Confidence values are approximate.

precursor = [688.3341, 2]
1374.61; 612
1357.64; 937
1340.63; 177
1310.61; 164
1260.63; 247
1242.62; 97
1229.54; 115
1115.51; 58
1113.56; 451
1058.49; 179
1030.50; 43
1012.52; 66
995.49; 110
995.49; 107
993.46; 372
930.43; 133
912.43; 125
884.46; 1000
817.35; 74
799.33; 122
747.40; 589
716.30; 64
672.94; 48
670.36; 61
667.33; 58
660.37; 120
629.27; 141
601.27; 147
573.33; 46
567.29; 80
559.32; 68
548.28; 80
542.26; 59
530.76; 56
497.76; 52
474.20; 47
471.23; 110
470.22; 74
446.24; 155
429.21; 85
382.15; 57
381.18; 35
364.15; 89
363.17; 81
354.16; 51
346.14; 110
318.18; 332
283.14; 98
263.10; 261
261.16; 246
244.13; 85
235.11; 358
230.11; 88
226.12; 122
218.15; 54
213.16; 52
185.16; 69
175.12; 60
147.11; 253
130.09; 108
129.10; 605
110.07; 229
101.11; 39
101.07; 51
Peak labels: 147.11 is y1 +K, 261.16 is y2 +N, 318.18 is y3 +G, 446.24 is y4 +Q, 559.32 is y5 +L, 660.37 is y6 +T, 747.40 is y7 +S, 884.46 is y8 +H, 1012.52 is y9 +Q, 1113.56 is y10 +T, 1260.63 is y11 +F, 263.10 is b2 +DF, 364.15 is b3 +T, 629.27 is b5 +QH, 716.30 is b6 +S, 817.35 is b7 +T, 930.43 is b8 +L, 1058.49 is b9 +Q, 1115.51 is b10 +G, 129.10 is y1-H2O, 130.09 is y1-NH3, 244.13 is y2-NH3, 429.21 is y4-NH3, 995.49 is y9-NH3, 497.76 is y9-H2O++, 548.28 is y10-H2O++, 1242.62 is y11-H2O, 346.14 is b3-H2O, 474.20 is b4-H2O, 799.33 is b7-H2O, 912.43 is b8-H2O, 235.11 is a2, 601.27 is a5, 1030.50 is a9, 230.11 is TQ internal, 101.07 is imm Q, 101.11 is imm K, 110.07 is imm H
Sequence: DFTQHSTLQGNK - firm, 99%
Modifications: none | Error: +0.6 ppm | Share of listed intensity explained: 65% | Bonds covered: 11 of 11 | Precursor neutral mass: 1374.654 Da | Residues whose order the peaks leave open: none

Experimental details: The sample material stems from Nicotiana benthamiana. Sample conditions: material: leaf nuclear fractions and isolated Cajal bodies; extract: fluorescence-activated sorted nuclei and particles, crosslink reversed; method: label-free, Orbitrap Exploris 480, top20 HCD; pooled peak list. Digested with trypsin. The peak lists were processed by MaxQuant, which moves fragments of known charge to their 1+ m/z.